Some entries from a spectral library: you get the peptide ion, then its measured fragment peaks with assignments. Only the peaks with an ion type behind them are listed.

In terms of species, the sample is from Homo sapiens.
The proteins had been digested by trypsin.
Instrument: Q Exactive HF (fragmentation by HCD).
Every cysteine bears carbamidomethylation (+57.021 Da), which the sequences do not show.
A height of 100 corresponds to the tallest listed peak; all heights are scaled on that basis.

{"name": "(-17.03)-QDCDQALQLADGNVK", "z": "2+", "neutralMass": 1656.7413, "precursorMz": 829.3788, "Mz": [701.22, 957.54, 716.40, 387.10, 1028.58, 844.45, 603.31, 630.19, 502.12, 519.15, 417.25, 532.27, 827.42, 683.21, 133.04, 684.20, 129.10, 130.09, 147.11, 404.13, 244.09], "int": [100, 52, 50, 46, 42, 41, 41, 38, 34, 30, 29, 28, 23, 10, 10, 10, 9, 8, 7, 7, 6], "annotation": ["b6", "y9", "y7", "b3", "y10", "y8", "y6", "b5", "b4", "int DCDQ", "y4", "y5", "y8-NH3", "b6-H2O", "Imm-C(cam)", "b6-NH3", "y1-H2O", "y1-NH3", "y1", "int CDQ", "int DQ"]}
Conf.: confident

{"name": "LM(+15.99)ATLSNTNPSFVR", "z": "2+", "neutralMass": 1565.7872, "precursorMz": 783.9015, "Mz": [1021.51, 1306.67, 1134.59, 261.13, 605.34, 1235.64, 934.47, 332.16, 415.20, 197.13, 175.12, 820.43, 268.16, 719.38, 219.08, 1004.48, 433.21, 274.19, 1288.66, 588.31, 215.14, 320.13, 1117.57], "int": [100, 85, 53, 50, 47, 44, 26, 22, 20, 18, 18, 16, 15, 15, 13, 12, 11, 10, 9, 8, 8, 7, 5], "annotation": ["y9", "y12", "y10", "b2", "y5", "y11", "y8", "b3", "b4-H2O", "b2-CH4SO", "y1", "y7", "b3-CH4SO", "y6", "int M(+15.99)A", "y9-NH3", "b4", "y2", "y12-H2O", "y5-NH3", "int TL", "int M(+15.99)AT", "y10-NH3"]}
Conf.: confident

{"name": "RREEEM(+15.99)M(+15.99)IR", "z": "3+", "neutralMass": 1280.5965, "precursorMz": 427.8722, "Mz": [175.12, 406.54, 102.06, 286.15, 112.09, 371.24, 158.09, 288.20, 554.26, 350.67, 425.22, 221.63, 683.31, 157.11, 424.19], "int": [100, 78, 40, 34, 30, 26, 24, 23, 21, 21, 18, 16, 15, 14, 13], "annotation": ["y1", "parent-CH4SO+++", "Imm-E", "b4++", "Imm-R-NH3", "y3-CH4SO", "y1-NH3", "y2", "b4-NH3", "b5++", "b3-NH3", "b3++", "b5-NH3", "b2++", "b6++"]}
Conf.: confident

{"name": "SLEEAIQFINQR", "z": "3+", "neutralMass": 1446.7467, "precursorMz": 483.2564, "Mz": [173.13, 120.08, 677.37, 417.22, 805.43, 175.12, 201.12, 101.07, 330.13, 788.41, 400.19, 259.09, 312.12, 512.23, 233.16, 303.18, 459.21, 286.15, 241.08, 330.17, 243.13, 157.13, 201.09, 243.11, 441.20, 643.32, 183.11, 102.06, 158.09, 312.15, 215.14, 228.13, 261.16, 185.13], "int": [100, 93, 83, 59, 29, 27, 26, 26, 26, 25, 18, 18, 14, 12, 12, 12, 10, 10, 8, 8, 7, 7, 7, 6, 6, 6, 5, 4, 4, 4, 4, 4, 4, 4], "annotation": ["a2", "Imm-F", "y5", "y3", "y6", "y1", "b2", "Imm-Q", "int EEA", "y6-NH3", "y3-NH3", "int EE", "int EEA-H2O", "b5-H2O", "int FI-CO", "y2", "b4", "y2-NH3", "int EE-H2O", "b3", "int LE", "int AI-CO", "int EA", "int NQ", "b4-H2O", "b6", "b2-H2O", "Imm-E", "y1-NH3", "b3-H2O", "int LE-CO", "int IN", "int FI", "int AI"]}
Conf.: confident